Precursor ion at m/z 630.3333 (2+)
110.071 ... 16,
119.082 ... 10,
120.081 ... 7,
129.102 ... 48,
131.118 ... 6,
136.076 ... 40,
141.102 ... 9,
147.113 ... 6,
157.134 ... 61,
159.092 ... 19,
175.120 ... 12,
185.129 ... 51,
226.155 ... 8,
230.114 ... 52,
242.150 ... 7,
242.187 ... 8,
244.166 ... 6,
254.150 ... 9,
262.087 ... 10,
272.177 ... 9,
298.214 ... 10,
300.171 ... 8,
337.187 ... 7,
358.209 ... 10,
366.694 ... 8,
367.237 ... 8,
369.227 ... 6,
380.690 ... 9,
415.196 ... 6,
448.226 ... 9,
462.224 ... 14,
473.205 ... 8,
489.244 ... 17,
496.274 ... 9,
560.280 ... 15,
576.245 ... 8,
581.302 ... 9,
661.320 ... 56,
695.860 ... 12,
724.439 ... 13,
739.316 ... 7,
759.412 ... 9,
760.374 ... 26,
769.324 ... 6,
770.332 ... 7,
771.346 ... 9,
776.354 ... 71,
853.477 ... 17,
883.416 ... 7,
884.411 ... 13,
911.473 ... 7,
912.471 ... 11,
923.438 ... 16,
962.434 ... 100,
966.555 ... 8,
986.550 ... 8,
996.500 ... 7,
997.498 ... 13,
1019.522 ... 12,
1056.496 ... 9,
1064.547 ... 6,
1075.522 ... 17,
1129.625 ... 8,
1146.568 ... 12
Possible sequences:
1) LC[Carbamidomethyl]NLYNLPPR (confidence 0.90)
Mods: carbamidomethylation on C2
Elemental formula: C56H90N16O15S
Precursor error: +2.2 ppm
Cleavages seen: 6 of 9
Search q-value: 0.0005
Taxon: Mus musculus
Observed mass: 1258.652 Da
Assignments: 136.076 -> immonium Y, 1146.568 -> y9, 175.120 -> y1, 759.412 -> y6, 272.177 -> y2, 986.550 -> y8, 369.227 -> y3
Looks chimeric with: LAIWDTAGQER/2 at m/z 630.33, with 185.129 -> b2, 298.214 -> b3, 489.244 -> y4, 560.280 -> y5, 776.354 -> y7, 962.434 -> y8, 1075.522 -> y9

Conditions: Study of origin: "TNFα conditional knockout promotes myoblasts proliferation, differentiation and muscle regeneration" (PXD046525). The sample under study is from Mus musculus. Conditions of this sample: material: primary myoblasts; genotype: floxed control (Tnf flox); time: 2 days differentiation; extract: nuclear protein fraction. The digest was prepared with trypsin. Instrument used: Orbitrap Exploris 480. Fragmentation used: HCD.